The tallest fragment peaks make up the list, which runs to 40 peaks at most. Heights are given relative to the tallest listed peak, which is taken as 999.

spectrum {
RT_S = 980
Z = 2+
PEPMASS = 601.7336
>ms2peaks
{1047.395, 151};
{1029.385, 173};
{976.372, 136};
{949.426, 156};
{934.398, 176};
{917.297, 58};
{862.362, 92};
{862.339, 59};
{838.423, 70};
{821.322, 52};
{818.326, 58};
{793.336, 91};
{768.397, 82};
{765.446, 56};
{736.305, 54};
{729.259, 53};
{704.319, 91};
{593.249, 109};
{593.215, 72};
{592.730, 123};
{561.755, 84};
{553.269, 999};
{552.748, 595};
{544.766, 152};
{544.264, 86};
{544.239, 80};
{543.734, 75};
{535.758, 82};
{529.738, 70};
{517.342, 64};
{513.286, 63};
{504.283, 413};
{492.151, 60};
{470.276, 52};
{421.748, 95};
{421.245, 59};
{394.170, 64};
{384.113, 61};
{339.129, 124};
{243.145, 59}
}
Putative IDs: {"KNS[+79.9663]GC[+57.0215]GYSIH": 0.80}
Precursor neutral mass: 1201.453 Da
Peak assignments:
243.15,b2+
552.75,parent-H3PO4++
592.73,parent-H2O++
593.22,parent-NH3++
736.31,y6+
793.34,y7+
862.36,y8-H3PO4+
917.30,b8-NH3+
949.43,b9-H3PO4+
1029.39,b9-H2O+
1047.40,b9+

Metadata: Sample from Homo sapiens. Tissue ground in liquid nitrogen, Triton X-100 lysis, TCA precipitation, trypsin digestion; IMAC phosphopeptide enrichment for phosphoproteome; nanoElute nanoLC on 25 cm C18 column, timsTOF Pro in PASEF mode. Proteolytic enzyme: trypsin.